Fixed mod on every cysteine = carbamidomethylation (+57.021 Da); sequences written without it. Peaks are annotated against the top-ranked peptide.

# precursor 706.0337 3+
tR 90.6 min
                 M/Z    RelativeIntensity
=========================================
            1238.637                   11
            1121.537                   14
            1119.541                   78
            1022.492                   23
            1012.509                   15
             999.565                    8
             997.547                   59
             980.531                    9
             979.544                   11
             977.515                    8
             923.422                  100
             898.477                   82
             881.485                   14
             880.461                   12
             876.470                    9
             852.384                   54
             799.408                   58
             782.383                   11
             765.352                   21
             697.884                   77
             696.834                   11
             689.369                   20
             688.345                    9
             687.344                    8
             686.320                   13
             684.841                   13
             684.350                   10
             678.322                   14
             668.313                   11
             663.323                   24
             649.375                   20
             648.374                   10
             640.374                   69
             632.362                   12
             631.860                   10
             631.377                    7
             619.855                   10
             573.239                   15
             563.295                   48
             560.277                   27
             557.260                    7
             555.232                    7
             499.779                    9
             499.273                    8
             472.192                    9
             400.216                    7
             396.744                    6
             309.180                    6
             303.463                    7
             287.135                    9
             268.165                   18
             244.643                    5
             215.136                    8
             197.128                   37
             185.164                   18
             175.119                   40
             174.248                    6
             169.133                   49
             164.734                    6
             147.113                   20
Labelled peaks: y1+ = 175.12 | y5+ = 563.30 | y6+ = 678.32 | y7+ = 765.35 | y8+ = 852.38 | y9+ = 923.42 | y10+ = 1022.49 | y11+ = 1119.54 | y11++ = 560.28 | b4+ = 472.19 | b5+ = 573.24 | b6+ = 686.32 | b7+ = 799.41 | b8+ = 898.48 | b9+ = 997.55 | b9++ = 499.27 | b5-H2O+ = 555.23 | b6-H2O+ = 668.31 | b7-NH3+ = 782.38 | b8-H2O+ = 880.46 | VP-CO internal = 169.13 | VP internal = 197.13 | TI internal = 215.14 | PVA internal = 268.17 | b9++ iso1 = 499.78
Possible peptides:
1. NGYHTILVVPVASSDGMVTR, almost certain, 99%
Modifications: none | Molecular formula: C92H150N26O29S | Precursor error: +0.5 ppm | From protein: Hydrolase (BATR1942_11160, A0ABM5LYZ8) | Residues: 130-149 | Organism: Bacillus atrophaeus

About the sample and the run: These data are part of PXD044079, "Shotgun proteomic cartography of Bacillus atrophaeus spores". The sample was obtained from Bacillus atrophaeus ATCC 9372. Conditions of this sample: strain: ATCC 9372; material: spores; extract: SDS-PAGE single band, trypsin digest. Proteins were cut into peptides with trypsin. For these measurements the instrument was Q Exactive HF.